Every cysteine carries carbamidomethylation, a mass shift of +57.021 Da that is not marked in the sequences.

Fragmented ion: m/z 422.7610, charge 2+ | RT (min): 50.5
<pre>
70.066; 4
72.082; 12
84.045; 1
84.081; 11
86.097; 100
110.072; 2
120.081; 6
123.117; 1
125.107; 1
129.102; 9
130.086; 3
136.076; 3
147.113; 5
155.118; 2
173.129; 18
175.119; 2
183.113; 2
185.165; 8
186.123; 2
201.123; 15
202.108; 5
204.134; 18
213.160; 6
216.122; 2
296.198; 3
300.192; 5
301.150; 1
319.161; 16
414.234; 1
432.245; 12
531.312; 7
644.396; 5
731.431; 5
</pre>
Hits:
- LSLVIDGK 99%
Calculated mass: 843.5066 Da
Explained intensity: 90%
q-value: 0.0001
Protein match: Phospholipid-transporting ATPase 3 (ALA3, Q9XIE6)
Protein positions: 784-791
Organism: Arabidopsis thaliana
Interpreted peaks: 147.113 [y1], 204.134 [y2], 319.161 [y3], 432.245 [y4], 531.312 [y5], 644.396 [y6], 731.431 [y7], 201.123 [b2], 129.102 [y1-H2O], 130.086 [y1-NH3], 186.123 [y2-H2O], 301.150 [y3-H2O], 414.234 [y4-H2O], 183.113 [b2-H2O], 296.198 [b3-H2O], 173.129 [a2], 185.165 [int. LV-CO], 213.160 [int. LV], 300.192 [int. SLV], 72.082 [immonium V], 84.081 [immonium K-NH3], 86.097 [immonium L/I]

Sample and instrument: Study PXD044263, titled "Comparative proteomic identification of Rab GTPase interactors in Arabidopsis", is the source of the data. Organism(s): Arabidopsis thaliana. Experimental condition: strain: Col-0; material: roots; treatment: naphthyl acetic acid; dose: 5 µM; time: 3 days after treatment (17 days growth); medium: 0.3x Murashige and Skoog, 1% sucrose, liquid; extract: anti-GFP co-immunoprecipitation of crosslinked microsomes. Proteolysis was carried out with trypsin. Analysis was carried out on Q Exactive.